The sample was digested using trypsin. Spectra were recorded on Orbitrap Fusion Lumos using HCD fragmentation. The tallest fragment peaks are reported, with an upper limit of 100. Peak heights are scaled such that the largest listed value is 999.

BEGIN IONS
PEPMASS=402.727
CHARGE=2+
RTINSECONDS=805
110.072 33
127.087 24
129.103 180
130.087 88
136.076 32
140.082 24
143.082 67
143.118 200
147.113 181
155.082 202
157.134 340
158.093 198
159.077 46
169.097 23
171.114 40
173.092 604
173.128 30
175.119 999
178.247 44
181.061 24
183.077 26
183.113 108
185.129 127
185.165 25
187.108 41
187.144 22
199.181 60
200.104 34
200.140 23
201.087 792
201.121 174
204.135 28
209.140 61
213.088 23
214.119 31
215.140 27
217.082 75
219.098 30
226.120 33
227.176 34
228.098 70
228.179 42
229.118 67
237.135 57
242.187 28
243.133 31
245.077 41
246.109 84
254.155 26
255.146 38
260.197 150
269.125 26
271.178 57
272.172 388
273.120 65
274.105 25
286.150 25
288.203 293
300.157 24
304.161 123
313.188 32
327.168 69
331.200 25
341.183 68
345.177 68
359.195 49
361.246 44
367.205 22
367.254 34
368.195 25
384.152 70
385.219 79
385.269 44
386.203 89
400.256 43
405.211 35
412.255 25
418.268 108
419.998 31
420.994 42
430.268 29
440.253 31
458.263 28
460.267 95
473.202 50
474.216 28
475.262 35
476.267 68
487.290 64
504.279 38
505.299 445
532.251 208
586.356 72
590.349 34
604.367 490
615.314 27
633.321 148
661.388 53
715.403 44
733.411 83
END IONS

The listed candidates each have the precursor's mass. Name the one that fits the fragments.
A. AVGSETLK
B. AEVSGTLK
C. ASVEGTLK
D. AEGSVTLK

B fits best.

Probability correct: 99%
Explained peaks: 129.103 y1-H2O | 130.087 y1-NH3 | 147.113 y1 | 173.092 a2 | 183.077 b2-H2O | 201.087 b2 | 201.121 y4-NH3 2+ | 228.098 int SGT-H2O | 242.187 y2-H2O | 246.109 int SGT | 260.197 y2 | 300.157 b3 | 345.177 int VSGT | 359.195 int SGTL | 361.246 y3 | 367.205 y7 2+ | 400.256 y4-H2O | 418.268 y4 | 487.290 y5-H2O | 505.299 y5 | 586.356 y6-H2O | 604.367 y6 | 715.403 y7-H2O | 733.411 y7